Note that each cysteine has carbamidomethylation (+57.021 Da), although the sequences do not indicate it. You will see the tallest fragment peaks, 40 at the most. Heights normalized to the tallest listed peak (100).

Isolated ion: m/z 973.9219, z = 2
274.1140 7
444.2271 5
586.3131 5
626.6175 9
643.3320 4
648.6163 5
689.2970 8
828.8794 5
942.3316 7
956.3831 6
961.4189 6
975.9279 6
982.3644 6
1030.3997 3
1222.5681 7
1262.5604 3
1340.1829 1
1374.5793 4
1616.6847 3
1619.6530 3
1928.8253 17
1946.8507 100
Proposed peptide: WSGLEDGWDEEGSPAPSK (prob. 90%)
PTMs: none
Monoisotopic mass: 1945.8330 Da
Matched intensity: 12%
Protein's organism: Caulobacter vibrioides
Measured neutral mass: 1945.829 Da
Order not fixed by the main ion series: W1-S2, D6-E11, S13-K18
Peak annotations: 586.3131 [y6], 643.3320 [y7 +G], 1374.5793 [y13], 1616.6847 [y15 +LE], 274.1140 [b2 +WS], 444.2271 [b4 +GL]

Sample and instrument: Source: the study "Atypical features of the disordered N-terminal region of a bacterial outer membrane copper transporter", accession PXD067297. The sample is from Caulobacter vibrioides NA1000. Conditions of this sample: strain: NA1000; medium: PYE. The proteins had been digested by trypsin. Instrument of acquisition: timsTOF Pro.